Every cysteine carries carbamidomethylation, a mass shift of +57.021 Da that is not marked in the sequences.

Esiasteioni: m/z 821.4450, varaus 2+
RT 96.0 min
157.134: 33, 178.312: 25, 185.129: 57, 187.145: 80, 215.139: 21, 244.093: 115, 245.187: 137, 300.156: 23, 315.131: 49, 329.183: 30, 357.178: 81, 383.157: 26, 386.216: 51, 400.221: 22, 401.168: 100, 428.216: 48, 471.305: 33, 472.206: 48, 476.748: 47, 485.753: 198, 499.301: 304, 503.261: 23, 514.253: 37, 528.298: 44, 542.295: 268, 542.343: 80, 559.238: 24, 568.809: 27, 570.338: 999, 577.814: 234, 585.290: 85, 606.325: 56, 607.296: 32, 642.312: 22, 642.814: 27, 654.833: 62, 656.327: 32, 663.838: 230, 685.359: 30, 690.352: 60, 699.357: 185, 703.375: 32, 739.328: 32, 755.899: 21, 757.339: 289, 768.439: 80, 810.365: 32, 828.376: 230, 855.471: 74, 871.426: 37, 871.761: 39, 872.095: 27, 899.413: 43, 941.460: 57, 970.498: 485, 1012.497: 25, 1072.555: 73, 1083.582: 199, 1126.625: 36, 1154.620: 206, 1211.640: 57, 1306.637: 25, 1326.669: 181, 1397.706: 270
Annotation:
245.187	y2
1072.555	y11
386.216	b4
499.301	b5
570.338	b6
768.439	b8
855.471	b9
970.498	b10
485.753	b10^2+
1083.582	b11
542.295	b11^2+
1154.620	b12
577.814	b12^2+
1211.640	b13
606.325	b13^2+
1326.669	b14
663.838	b14^2+
1397.706	b15
699.357	b15^2+
755.899	b16^2+
476.748	b10-H2O^2+
568.809	b12-H2O^2+
654.833	b14-H2O^2+
690.352	b15-H2O^2+
471.305	a5
542.343	a6
1126.625	a12
157.134	AL-CO internal
185.129	AL internal
244.093	AGD internal
300.156	DLA internal
315.131	AGDA internal
357.178	APTS internal
401.168	PTSD internal
514.253	PTSDL internal
585.290	PTSDLA internal
Ranked matches:
1. RSAALAPTSDLAGDALL - very high
Mods: none
Monoisotopic mass: 1640.8733 Da
Source protein: Glutathione hydrolase 6 (GGT6, Q6P531)
Protein positions: 259-275
Measured neutral mass: 1640.875 Da

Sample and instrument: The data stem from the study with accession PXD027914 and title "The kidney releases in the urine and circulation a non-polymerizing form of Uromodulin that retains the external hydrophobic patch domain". organism=Homo sapiens. Sample conditions: method: Orbitrap Fusion Lumos, chymotrypsin digest, EThcD. Protein cleavage by chymotrypsin. The data were collected using HCD fragmentation.